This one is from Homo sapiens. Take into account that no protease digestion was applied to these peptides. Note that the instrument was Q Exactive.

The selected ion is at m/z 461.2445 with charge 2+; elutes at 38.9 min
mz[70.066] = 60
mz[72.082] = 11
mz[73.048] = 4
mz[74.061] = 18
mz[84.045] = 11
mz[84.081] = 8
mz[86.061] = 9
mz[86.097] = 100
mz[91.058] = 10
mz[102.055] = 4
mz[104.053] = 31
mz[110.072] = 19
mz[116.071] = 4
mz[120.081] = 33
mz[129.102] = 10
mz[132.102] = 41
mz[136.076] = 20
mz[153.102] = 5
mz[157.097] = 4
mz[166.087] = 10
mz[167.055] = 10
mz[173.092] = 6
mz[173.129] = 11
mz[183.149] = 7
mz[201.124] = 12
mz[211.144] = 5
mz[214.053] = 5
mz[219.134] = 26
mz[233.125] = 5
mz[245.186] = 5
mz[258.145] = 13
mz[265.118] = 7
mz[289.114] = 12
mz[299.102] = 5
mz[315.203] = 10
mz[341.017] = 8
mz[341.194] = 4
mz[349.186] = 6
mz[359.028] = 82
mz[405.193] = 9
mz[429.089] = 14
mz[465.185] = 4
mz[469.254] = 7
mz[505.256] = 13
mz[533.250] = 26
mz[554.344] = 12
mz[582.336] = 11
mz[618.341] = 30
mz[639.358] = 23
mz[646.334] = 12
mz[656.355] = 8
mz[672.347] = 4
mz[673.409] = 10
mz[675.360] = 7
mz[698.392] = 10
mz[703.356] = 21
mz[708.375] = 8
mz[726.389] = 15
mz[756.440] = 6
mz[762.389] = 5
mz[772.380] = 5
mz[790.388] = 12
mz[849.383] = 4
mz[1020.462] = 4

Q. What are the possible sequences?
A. TM(+15.99)RQLGSL
Confidence: very strong

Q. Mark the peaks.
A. [(74.06, "a1"), (84.05, "immonium Q-NH3"), (86.10, "immonium L/I"), (104.05, "immonium M"), (132.10, "y1"), (201.12, "y2-H2O"), (219.13, "y2"), (258.15, "y3-H2O"), (341.19, "b3-CH4SO"), (405.19, "b3"), (469.25, "b4-CH4SO"), (505.26, "a4"), (533.25, "b4"), (582.34, "b5-CH4SO"), (618.34, "a5"), (639.36, "b6-CH4SO"), (646.33, "b5"), (675.36, "a6"), (703.36, "b6"), (726.39, "b7-CH4SO"), (756.44, "y7-CH4SO"), (762.39, "a7"), (772.38, "b7-H2O"), (790.39, "b7")]